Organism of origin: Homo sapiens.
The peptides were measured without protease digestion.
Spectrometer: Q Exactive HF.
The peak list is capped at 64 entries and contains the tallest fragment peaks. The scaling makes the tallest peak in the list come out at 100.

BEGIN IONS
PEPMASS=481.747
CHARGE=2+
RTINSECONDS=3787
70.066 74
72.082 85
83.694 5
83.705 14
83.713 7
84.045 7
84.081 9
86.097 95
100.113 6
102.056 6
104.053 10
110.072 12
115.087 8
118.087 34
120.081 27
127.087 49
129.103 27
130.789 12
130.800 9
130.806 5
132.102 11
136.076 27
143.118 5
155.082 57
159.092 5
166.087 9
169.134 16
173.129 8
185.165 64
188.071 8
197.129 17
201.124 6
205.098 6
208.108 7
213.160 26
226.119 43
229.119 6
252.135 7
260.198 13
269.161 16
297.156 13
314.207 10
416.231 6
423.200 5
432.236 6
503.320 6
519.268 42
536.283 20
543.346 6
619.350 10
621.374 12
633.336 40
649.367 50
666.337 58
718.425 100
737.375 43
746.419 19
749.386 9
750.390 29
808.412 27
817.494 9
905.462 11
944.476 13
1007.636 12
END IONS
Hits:
1. GPAAFSARW (99%)
Chemical formula: C45H63N13O11
Monoisotopic mass: 961.4770 Da
Precursor neutral mass: 961.479 Da
Order taken from the database: A7-R8
Ions assigned: [(70.066, "immonium P"), (666.337, "y5"), (155.082, "b2"), (127.087, "a2"), (226.119, "b3"), (737.375, "y6"), (519.268, "y4"), (120.081, "immonium F"), (808.412, "y7"), (269.161, "a4"), (297.156, "b4"), (905.462, "y8"), (208.108, "b3-H2O"), (205.098, "y1"), (432.236, "y3"), (159.092, "immonium W")]